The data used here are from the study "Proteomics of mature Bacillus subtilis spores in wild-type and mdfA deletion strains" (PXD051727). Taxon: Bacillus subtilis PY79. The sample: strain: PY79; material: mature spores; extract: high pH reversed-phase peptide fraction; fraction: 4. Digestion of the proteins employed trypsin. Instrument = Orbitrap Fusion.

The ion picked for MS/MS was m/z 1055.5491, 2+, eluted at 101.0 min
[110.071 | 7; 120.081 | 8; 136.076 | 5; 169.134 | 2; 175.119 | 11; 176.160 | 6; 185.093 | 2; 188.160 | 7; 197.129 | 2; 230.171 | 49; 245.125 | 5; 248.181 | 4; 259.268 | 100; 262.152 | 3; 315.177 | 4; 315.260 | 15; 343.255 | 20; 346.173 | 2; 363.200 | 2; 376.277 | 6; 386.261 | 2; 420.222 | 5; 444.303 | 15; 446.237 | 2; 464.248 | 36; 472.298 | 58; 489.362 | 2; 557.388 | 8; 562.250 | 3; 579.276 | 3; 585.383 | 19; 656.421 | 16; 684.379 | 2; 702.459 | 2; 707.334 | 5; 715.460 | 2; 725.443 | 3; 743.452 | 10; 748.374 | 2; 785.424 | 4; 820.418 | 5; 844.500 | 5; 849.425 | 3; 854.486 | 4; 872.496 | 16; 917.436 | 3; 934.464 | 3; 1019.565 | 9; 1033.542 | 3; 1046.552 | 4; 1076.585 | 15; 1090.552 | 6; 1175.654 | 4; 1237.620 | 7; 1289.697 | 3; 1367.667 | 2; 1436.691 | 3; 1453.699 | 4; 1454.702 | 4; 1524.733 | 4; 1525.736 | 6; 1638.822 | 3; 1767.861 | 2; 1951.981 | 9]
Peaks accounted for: 175.119 y1; 262.152 y2; 363.200 y3; 464.248 y4; 579.276 y5; 707.334 y7; 820.418 y8; 934.464 y9; 1090.552 y11; 1237.620 y12; 1453.699 y14; 1524.733 y15; 343.255 b1; 472.298 b2; 585.383 b3; 656.421 b4; 743.452 b5; 872.496 b6; 1019.565 b7; 1076.585 b8; 1175.654 b9; 1289.697 b10; 245.125 y2-NH3; 346.173 y3-NH3; 446.237 y4-H2O; 562.250 y5-NH3; 917.436 y9-NH3; 725.443 b5-H2O; 854.486 b6-H2O; 315.260 a1; 444.303 a2; 557.388 a3; 715.460 a5; 844.500 a6; 1046.552 precursor-NH3 2+; 120.081 F immonium; 230.171 whole tag; 1454.702 y14 13C; 1525.736 y15 13C
Sequence: [+229.1629]-LEIASEFGVNLGADTTSR at M+1
Certainty: 90%
Intensity explained: 68%
Cleavages seen: 16 of 17